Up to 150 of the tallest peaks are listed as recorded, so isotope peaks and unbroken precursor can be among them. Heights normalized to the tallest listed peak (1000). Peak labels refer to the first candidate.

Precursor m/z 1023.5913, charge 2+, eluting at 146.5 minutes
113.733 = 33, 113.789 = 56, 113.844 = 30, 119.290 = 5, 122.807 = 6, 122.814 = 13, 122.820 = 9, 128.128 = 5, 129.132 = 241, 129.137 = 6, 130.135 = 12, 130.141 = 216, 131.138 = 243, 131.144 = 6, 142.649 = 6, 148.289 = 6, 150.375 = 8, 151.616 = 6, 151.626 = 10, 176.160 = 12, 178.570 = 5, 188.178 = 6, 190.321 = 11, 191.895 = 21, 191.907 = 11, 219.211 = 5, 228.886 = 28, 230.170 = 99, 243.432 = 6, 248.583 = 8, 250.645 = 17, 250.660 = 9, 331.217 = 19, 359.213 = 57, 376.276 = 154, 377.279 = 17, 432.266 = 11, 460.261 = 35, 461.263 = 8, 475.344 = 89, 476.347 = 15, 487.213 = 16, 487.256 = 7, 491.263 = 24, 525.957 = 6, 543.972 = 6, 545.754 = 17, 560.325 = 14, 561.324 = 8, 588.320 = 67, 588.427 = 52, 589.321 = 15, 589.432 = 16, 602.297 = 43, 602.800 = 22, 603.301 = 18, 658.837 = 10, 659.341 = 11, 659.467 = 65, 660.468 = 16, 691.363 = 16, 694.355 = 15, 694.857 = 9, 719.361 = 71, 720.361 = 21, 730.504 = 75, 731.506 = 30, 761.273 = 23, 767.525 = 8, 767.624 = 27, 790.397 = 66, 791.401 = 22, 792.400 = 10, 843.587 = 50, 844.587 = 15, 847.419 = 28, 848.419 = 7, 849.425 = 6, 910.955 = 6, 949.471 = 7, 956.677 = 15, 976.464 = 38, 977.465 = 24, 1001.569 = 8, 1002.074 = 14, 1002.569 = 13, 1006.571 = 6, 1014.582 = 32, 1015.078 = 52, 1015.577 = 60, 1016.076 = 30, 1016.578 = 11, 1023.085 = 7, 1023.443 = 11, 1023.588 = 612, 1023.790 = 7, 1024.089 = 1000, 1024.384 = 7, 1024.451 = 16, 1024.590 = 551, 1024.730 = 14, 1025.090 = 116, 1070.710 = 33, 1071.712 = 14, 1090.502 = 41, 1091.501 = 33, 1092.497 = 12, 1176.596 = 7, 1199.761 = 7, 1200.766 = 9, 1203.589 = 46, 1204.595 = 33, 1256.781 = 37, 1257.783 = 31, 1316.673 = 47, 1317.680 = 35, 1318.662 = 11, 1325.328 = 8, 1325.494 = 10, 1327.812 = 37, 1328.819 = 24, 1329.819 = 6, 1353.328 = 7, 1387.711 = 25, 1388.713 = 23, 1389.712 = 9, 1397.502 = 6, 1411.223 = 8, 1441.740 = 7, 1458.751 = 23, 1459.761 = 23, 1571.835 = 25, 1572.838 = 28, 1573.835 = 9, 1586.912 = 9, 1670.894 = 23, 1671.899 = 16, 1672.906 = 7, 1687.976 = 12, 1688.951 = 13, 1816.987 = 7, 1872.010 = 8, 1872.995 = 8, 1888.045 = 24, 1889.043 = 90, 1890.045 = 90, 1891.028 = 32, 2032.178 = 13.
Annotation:
  376.276 y1
  475.344 y2
  588.427 y3
  659.467 y4
  730.504 y5
  843.587 y6
  956.677 y7
  1070.710 y8
  1199.761 y9
  1256.781 y10
  1327.812 y11
  1586.912 y13
  1687.976 y14
  359.213 b1
  460.261 b2
  588.320 b3
  719.361 b4
  790.397 b5
  847.419 b6
  976.464 b7
  1090.502 b8
  1203.589 b9
  1316.673 b10
  1387.711 b11
  1458.751 b12
  1571.835 b13
  1670.894 b14
  331.217 a1
  432.266 a2
  560.325 a3
  691.363 a4
  1014.582 parent-H2O++
  1015.078 parent-NH3++
  1023.588 parent++
  230.170 cleaved tag
  128.128 tag reporter
  129.132 tag reporter
  129.137 tag reporter
  130.135 tag reporter
  130.141 tag reporter
  131.138 tag reporter
  131.144 tag reporter
  377.279 y1 iso1
  461.263 b2 iso1
  476.347 y2 iso1
  561.324 a3 iso1
  589.321 b3 iso1
  589.432 y3 iso1
  660.468 y4 iso1
  720.361 b4 iso1
  731.506 y5 iso1
  791.401 b5 iso1
  792.400 b5 iso2
  844.587 y6 iso1
  848.419 b6 iso1
  849.425 b6 iso2
  977.465 b7 iso1
  1015.577 parent-NH3++ iso1
  1016.076 parent-NH3++ iso2
  1016.578 parent-NH3++ iso3
  1024.089 parent++ iso1
  1024.590 parent++ iso2
  1025.090 parent++ iso3
  1071.712 y8 iso1
  1091.501 b8 iso1
  1092.497 b8 iso2
  1200.766 y9 iso1
  1204.595 b9 iso1
  1257.783 y10 iso1
  1317.680 b10 iso1
  1328.819 y11 iso1
  1329.819 y11 iso2
  1388.713 b11 iso1
  1389.712 b11 iso2
  1459.761 b12 iso1
  1572.838 b13 iso1
  1573.835 b13 iso2
  1671.899 b14 iso1
  1672.906 b14 iso2
Peptide call: [TMT6plex]-ETQMAGENLLAALVK[TMT6plex]
Estimated confidence: 0.99
Close rivals: none
PTMs: a TMT 6/10/11-plex tag on the N-terminus and a TMT 6/10/11-plex tag on K15; Theoretical neutral mass: 2045.1597 Da; Precursor mass error: +4.1 ppm; Bonds covered: 14 of 14; Observed mass: 2045.168 Da; Order taken from the database: none

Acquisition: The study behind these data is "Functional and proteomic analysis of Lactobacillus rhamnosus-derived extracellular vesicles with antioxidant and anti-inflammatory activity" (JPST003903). Biological source: Lacticaseibacillus rhamnosus. Sample details: strain: BS-Pro-8 (KCTC 15876BP); material: bacterial vesicles (extracellular vesicles and cell-derived vesicles, pooled); method: TMT 6-plex, nano-LC C18, Orbitrap Exploris 480; tmt channels: extracellular vesicles and cell-derived vesicles. The protease used was trypsin. Peptide fragmentation: HCD.